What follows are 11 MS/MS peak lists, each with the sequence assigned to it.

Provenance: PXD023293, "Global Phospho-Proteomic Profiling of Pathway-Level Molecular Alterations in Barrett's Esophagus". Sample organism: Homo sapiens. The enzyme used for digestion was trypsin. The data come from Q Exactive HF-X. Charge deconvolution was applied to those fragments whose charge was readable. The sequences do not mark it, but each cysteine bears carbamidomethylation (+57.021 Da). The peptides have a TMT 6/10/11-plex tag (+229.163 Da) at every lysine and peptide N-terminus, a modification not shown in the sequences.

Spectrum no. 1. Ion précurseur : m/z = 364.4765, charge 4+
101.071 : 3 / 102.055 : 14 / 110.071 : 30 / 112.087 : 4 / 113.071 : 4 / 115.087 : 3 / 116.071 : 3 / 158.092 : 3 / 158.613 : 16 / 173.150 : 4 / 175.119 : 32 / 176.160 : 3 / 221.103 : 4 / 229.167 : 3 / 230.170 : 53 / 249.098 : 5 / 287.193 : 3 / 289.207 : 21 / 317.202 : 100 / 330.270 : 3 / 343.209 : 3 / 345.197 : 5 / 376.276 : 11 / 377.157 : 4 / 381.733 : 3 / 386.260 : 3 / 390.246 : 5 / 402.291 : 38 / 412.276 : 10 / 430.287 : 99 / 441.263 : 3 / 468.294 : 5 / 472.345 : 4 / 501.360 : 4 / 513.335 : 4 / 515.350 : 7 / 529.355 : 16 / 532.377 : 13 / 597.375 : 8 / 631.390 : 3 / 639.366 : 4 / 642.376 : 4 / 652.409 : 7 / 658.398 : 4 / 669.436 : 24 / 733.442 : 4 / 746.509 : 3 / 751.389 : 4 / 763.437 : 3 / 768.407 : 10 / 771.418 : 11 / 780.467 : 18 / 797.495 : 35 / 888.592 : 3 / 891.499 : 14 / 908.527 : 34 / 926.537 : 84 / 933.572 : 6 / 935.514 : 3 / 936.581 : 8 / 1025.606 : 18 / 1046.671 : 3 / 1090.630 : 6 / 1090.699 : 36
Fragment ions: immonium Q = 101.071, immonium E = 102.055, immonium H = 110.071, immonium R-NH3 = 112.087, y(1)-NH3+ = 158.092, y(1)+ = 175.119, intact tag = 230.170, a(1)+ = 289.207, b(1)+ = 317.202, a(2)+ = 402.291, b(2)-H2O+ = 412.276, b(2)+ = 430.287, a(3)+ = 501.360, y(2)-NH3+ = 515.350, b(3)+ = 529.355, y(2)+ = 532.377, y(3)-NH3+ = 652.409, b(4)+ = 658.398, y(3)+ = 669.436, y(4)-NH3+ = 780.467, y(4)+ = 797.495, y(5)-H2O+ = 908.527, y(5)+ = 926.537, y(6)+ = 1025.606
Leading candidate: SLVEQHKR (99%)
Calculated monoisotopic mass: 1453.8771 Da
Mass error: -0.1 ppm
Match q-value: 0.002
Taxon: Homo sapiens

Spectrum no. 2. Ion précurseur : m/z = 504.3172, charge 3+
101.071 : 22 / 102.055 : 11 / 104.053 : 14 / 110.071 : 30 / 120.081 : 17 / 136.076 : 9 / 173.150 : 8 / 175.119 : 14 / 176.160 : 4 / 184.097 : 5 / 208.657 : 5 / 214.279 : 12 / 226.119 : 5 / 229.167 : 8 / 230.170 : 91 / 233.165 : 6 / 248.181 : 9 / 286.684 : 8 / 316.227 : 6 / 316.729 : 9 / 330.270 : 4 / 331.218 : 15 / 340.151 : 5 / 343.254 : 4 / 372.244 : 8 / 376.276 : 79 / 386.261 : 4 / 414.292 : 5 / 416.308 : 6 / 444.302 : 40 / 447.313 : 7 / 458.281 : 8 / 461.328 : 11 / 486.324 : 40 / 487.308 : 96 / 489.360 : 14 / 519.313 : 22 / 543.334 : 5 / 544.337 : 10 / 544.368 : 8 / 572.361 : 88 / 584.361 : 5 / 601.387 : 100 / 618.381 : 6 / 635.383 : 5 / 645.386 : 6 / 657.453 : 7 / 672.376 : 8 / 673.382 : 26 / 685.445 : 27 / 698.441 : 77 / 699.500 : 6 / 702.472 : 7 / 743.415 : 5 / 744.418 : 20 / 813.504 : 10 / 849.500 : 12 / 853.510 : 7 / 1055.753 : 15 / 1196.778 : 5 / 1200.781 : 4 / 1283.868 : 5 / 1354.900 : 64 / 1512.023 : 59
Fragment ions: immonium Q = 101.071, internal QP = 226.119, intact tag = 230.170, b(1)+ = 331.218, y(1)+ = 376.276, a(2)+ = 416.308, b(2)+ = 444.302, y(2)-H2O+ = 486.324, y(2)-NH3+ = 487.308, a(3)+ = 544.368, b(3)+ = 572.361, y(3)-NH3+ = 584.361, y(3)+ = 601.387, a(4)+ = 657.453, b(4)+ = 685.445, y(4)+ = 698.441, b(5)+ = 813.504
Leading candidate: TIQLQPPQK (99%)
Calculated monoisotopic mass: 1509.9285 Da
Mass error: +0.9 ppm
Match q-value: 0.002
Taxon: Homo sapiens

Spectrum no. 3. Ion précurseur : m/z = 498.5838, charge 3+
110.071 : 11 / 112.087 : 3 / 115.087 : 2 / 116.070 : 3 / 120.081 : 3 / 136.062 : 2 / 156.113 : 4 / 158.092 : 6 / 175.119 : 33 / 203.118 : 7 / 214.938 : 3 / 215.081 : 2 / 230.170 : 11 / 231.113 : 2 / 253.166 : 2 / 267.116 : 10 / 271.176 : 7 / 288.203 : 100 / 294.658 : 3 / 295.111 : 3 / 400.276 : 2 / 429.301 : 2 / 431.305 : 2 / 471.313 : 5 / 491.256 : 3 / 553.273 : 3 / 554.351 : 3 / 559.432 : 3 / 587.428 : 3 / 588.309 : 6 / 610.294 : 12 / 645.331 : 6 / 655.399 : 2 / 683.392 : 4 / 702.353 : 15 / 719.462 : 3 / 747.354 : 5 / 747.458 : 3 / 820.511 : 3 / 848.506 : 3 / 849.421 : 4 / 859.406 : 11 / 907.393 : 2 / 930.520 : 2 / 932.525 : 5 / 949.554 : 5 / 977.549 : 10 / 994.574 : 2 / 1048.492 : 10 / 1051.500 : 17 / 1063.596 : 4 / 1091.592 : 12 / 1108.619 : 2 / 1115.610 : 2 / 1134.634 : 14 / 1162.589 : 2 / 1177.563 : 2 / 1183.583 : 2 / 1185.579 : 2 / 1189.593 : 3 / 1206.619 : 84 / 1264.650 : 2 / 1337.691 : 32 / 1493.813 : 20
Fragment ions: immonium H = 110.071, immonium R-NH3 = 112.087, y(1)-NH3+ = 158.092, y(1)+ = 175.119, intact tag = 230.170, b(2)+ = 400.276, b(3)+ = 471.313, y(5)+ = 553.273, b(4)-CH4SO+ = 554.351, y(6)+ = 610.294, b(5)-CH4SO+ = 683.392, y(7)+ = 747.354
Leading candidate: GLAM[Oxidation]EHGGSYAR (90%)
Calculated monoisotopic mass: 1492.7296 Da
Mass error: +0.0 ppm
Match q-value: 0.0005
Taxon: Homo sapiens

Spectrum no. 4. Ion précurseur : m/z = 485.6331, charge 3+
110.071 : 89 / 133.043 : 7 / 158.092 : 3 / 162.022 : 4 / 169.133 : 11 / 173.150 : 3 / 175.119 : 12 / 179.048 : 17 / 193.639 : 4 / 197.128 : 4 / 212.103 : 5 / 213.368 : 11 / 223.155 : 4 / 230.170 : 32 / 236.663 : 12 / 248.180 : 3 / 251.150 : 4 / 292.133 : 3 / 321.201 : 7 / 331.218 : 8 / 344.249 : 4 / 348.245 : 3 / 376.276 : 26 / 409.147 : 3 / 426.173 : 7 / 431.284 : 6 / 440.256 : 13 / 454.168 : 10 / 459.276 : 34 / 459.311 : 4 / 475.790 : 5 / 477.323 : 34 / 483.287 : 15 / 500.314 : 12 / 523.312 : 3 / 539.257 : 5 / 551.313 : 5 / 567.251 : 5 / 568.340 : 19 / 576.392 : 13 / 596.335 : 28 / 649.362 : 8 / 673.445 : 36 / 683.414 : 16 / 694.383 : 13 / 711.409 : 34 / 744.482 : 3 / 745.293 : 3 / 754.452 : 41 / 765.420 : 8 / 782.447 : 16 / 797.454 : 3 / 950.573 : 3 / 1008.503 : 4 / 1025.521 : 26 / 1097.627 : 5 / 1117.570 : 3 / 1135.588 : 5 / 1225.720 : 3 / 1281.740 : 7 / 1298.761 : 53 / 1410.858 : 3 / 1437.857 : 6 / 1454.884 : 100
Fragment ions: b(1)++ = 193.639, intact tag = 230.170, y(1)+ = 376.276, b(6)++ = 440.256, y(2)-H2O+ = 459.311, y(2)+ = 477.323, b(2)-NH3+ = 483.287, b(2)+ = 500.314, y(3)+ = 576.392, y(4)+ = 673.445, a(4)+ = 683.414, b(4)-NH3+ = 694.383, b(4)+ = 711.409, y(5)+ = 744.482, a(5)+ = 754.452, b(5)-NH3+ = 765.420, b(5)+ = 782.447, precursor+ = 1454.884
Leading candidate: RNPNAPVTK (99%)
Calculated monoisotopic mass: 1453.8771 Da
Mass error: +0.3 ppm
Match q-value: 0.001
Taxon: Homo sapiens

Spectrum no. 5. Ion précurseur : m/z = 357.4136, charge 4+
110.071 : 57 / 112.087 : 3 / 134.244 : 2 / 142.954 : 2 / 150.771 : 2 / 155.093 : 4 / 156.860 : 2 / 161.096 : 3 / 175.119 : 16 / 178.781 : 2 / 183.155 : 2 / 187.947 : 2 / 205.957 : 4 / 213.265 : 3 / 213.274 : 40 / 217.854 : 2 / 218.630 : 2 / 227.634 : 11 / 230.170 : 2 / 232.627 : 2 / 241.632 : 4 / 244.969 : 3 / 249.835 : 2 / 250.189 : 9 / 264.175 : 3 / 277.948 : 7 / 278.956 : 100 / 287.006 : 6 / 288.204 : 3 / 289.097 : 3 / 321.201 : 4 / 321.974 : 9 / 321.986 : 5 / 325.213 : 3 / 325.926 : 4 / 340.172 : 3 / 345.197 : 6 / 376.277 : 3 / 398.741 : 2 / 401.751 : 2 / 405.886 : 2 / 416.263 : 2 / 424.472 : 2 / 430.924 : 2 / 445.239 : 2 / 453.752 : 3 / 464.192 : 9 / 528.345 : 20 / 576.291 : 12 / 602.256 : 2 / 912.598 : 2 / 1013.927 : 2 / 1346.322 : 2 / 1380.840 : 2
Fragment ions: immonium H = 110.071, immonium R-NH3 = 112.087, y(1)+ = 175.119, intact tag = 230.170, b(2)-H2O++ = 232.627, b(2)++ = 241.632, b(5)-H2O++ = 340.172, b(1)+ = 345.197, y(3)+ = 464.192
Leading candidate: DHTGGEHCER (90%)
Calculated monoisotopic mass: 1425.6258 Da
Mass error: -0.4 ppm
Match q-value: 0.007
Taxon: Homo sapiens

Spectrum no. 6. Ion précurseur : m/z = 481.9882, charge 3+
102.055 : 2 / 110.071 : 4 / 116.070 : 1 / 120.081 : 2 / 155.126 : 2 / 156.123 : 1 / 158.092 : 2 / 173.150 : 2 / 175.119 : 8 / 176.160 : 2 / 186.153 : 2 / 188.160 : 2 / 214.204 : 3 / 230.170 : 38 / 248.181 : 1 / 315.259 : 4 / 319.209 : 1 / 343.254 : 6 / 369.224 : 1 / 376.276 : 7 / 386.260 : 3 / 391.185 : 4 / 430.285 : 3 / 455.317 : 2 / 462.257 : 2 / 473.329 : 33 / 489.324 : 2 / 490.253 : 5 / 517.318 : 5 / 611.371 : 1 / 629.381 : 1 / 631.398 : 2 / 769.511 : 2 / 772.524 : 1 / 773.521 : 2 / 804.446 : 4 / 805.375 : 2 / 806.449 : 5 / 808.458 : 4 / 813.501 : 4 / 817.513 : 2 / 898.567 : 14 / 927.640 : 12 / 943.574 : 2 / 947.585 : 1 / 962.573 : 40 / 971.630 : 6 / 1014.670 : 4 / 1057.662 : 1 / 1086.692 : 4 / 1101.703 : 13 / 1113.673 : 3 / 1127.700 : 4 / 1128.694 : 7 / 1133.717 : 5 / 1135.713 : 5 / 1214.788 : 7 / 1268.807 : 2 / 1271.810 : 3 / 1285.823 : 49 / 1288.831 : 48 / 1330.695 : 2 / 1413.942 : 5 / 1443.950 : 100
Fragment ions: intact tag = 230.170, a(1)+ = 315.259, b(1)+ = 343.254, y(1)+ = 376.276, b(2)+ = 430.285, y(2)-H2O+ = 455.317, y(2)+ = 473.329, a(3)+ = 489.324, b(3)+ = 517.318, y(4)+ = 927.640, b(5)+ = 971.630, y(5)+ = 1014.670, y(6)+ = 1101.703, precursor+ = 1443.950
Leading candidate: LSSPKPK (98%)
Calculated monoisotopic mass: 1442.9429 Da
Mass error: -0.1 ppm
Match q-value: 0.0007
Taxon: Homo sapiens

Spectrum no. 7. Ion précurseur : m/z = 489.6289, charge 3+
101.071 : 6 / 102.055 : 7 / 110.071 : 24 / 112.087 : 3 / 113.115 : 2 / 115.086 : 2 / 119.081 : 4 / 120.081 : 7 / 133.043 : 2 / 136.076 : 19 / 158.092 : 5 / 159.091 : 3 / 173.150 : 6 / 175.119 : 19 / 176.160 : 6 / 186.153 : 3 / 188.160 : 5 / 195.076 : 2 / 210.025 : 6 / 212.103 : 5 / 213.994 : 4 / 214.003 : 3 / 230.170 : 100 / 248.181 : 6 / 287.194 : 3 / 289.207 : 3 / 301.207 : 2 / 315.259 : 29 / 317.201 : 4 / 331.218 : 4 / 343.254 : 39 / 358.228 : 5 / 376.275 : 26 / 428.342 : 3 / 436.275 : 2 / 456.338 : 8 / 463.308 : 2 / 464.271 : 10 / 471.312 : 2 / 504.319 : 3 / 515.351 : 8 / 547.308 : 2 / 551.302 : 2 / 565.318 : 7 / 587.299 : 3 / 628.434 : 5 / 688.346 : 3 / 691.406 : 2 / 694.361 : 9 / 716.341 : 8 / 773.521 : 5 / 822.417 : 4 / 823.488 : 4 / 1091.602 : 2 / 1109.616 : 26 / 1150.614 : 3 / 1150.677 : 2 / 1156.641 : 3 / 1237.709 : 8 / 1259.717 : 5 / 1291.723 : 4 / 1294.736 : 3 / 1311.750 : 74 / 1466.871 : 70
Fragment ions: immonium Q = 101.071, immonium E = 102.055, immonium R-NH3 = 112.087, immonium F = 120.081, intact tag = 230.170, a(1)+ = 289.207, b(1)+ = 317.201, y(1)+ = 376.275, a(2)+ = 436.275, b(2)+ = 464.271, y(2)-NH3+ = 515.351, b(3)-H2O+ = 547.308, b(3)+ = 565.318, y(3)-NH3+ = 628.434, b(4)+ = 694.361, y(4)+ = 773.521, b(5)+ = 822.417, b(7)+ = 1091.602, y(7)+ = 1150.677, precursor+ = 1466.871
Leading candidate: SFTEQLRK (90%)
Calculated monoisotopic mass: 1465.8659 Da
Mass error: -0.7 ppm
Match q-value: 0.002
Taxon: Homo sapiens

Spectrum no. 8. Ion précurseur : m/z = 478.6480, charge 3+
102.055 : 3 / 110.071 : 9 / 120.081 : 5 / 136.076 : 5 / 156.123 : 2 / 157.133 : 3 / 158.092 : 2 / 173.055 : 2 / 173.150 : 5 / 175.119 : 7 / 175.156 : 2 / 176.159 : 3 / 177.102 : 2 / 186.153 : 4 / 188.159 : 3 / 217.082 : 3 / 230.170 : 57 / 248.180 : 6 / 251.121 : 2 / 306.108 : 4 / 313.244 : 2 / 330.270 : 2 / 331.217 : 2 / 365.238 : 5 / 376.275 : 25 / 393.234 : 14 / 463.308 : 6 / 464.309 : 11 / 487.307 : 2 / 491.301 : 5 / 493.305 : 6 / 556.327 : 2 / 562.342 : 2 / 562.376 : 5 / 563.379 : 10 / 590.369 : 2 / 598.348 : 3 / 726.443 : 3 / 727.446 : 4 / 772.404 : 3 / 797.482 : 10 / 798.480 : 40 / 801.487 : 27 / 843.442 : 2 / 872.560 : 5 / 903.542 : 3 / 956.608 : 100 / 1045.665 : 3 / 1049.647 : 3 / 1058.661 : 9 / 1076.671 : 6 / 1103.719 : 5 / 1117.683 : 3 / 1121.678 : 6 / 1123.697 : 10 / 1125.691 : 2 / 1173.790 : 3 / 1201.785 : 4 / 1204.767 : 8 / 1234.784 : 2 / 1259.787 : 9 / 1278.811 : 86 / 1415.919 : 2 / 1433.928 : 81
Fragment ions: intact tag = 230.170, b(1)+ = 331.217, y(1)+ = 376.275, b(3)+ = 487.307, y(2)+ = 491.301, y(3)+ = 590.369, b(6)+ = 1058.661, y(6)+ = 1103.719, precursor+ = 1433.928
Leading candidate: TGVKVDK (90%)
Calculated monoisotopic mass: 1432.9222 Da
Mass error: -0.0 ppm
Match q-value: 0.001
Taxon: Homo sapiens

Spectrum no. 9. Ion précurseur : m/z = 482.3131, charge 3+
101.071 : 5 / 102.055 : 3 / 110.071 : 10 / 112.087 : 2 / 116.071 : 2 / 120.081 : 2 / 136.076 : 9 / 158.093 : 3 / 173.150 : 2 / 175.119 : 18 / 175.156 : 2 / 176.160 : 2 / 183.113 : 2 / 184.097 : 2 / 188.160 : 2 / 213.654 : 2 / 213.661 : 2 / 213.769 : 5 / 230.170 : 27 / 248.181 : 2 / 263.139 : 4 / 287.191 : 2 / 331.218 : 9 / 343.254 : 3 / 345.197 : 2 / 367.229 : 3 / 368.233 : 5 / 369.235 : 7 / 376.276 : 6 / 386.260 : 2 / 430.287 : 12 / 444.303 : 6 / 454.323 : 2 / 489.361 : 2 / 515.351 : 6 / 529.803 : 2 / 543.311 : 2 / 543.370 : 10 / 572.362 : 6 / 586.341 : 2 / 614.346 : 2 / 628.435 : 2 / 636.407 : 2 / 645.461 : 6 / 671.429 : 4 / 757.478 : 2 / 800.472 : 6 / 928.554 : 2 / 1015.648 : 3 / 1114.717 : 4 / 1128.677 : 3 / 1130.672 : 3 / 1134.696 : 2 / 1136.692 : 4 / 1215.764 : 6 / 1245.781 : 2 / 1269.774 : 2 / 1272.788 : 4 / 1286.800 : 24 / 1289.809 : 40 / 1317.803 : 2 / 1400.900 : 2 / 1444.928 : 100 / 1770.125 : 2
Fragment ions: immonium Q = 101.071, immonium E = 102.055, immonium R-NH3 = 112.087, y(1)-NH3+ = 158.093, y(1)+ = 175.119, intact tag = 230.170, b(1)+ = 331.218, b(2)+ = 430.287, y(2)-NH3+ = 515.351, b(3)+ = 543.370, y(3)-NH3+ = 628.435, y(3)+ = 645.461, b(4)+ = 671.429, y(4)-NH3+ = 757.478, b(5)+ = 800.472, y(6)+ = 1015.648, y(7)+ = 1114.717, precursor+ = 1444.928
Leading candidate: TVLQEIKR (99%)
Calculated monoisotopic mass: 1443.9179 Da
Mass error: -0.3 ppm
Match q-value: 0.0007
Taxon: Homo sapiens

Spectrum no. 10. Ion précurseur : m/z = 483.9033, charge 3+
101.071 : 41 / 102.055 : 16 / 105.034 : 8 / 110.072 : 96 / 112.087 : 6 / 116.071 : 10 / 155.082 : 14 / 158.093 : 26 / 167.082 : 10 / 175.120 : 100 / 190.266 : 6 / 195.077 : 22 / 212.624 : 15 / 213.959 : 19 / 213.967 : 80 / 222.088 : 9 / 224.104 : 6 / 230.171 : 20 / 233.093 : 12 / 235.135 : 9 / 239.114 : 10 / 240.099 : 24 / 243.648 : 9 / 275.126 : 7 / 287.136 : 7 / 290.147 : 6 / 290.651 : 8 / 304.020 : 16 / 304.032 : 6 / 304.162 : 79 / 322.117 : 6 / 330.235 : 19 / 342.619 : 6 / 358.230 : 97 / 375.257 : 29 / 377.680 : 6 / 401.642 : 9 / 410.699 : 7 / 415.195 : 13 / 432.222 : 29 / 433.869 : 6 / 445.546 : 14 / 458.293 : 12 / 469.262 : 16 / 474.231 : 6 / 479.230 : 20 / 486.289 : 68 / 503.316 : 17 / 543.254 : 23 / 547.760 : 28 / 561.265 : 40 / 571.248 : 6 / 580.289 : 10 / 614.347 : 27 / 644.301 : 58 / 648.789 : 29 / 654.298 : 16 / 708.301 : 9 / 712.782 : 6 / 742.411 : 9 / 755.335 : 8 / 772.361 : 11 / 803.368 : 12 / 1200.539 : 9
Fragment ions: immonium Q = 101.071, immonium E = 102.055, immonium R-NH3 = 112.087, y(1)-NH3+ = 158.093, y(1)+ = 175.120, intact tag = 230.171, y(2)-NH3+ = 287.136, y(2)+ = 304.162, a(1)+ = 330.235, b(1)+ = 358.230, y(3)-NH3+ = 415.195, y(3)+ = 432.222, a(2)+ = 458.293, b(2)-NH3+ = 469.262, b(2)+ = 486.289, y(4)-H2O+ = 543.254, y(4)+ = 561.265, b(3)+ = 614.347, y(5)-CH4SO+ = 644.301, y(5)+ = 708.301, b(4)+ = 742.411, y(6)-CH4SO+ = 772.361
Leading candidate: QQQQM[Oxidation]EQER (99%)
Calculated monoisotopic mass: 1448.6881 Da
Mass error: -0.0 ppm
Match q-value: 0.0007
Taxon: Homo sapiens

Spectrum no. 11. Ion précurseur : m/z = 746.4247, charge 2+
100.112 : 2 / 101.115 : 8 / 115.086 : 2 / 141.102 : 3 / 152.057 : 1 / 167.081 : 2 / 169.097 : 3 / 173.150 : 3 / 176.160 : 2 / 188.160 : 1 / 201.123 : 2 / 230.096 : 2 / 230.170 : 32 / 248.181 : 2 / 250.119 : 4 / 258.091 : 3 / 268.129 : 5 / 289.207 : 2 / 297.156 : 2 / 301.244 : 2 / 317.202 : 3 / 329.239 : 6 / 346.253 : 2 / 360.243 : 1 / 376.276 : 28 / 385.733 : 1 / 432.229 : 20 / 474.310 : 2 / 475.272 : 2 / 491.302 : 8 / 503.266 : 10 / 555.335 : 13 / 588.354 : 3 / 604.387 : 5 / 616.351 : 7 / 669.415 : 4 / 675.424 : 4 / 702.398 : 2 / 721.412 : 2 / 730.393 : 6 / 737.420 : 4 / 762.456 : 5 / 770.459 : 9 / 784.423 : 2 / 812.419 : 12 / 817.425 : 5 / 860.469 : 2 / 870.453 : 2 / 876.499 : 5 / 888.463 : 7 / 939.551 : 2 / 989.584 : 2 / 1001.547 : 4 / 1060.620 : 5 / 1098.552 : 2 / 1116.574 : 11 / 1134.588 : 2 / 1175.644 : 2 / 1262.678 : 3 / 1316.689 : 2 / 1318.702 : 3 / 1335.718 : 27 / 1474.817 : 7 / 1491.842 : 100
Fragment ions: intact tag = 230.170, a(1)+ = 289.207, b(1)+ = 317.202, y(1)+ = 376.276, b(2)+ = 432.229, a(3)+ = 475.272, y(2)+ = 491.302, b(3)+ = 503.266, a(4)+ = 588.354, y(3)+ = 604.387, b(4)+ = 616.351, y(4)+ = 675.424, a(5)+ = 702.398, b(5)+ = 730.393, precursor-H2O++ = 737.420, y(5)+ = 762.456, b(6)+ = 817.425, a(7)+ = 860.469, b(7)-H2O+ = 870.453, y(6)+ = 876.499, b(7)+ = 888.463, y(7)+ = 989.584, b(8)+ = 1001.547, y(8)+ = 1060.620, b(9)+ = 1116.574, y(9)+ = 1175.644, precursor+ = 1491.842
Leading candidate: SDALNSAIDK (99%)
Calculated monoisotopic mass: 1490.8346 Da
Mass error: +0.2 ppm
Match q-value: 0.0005
Taxon: Homo sapiens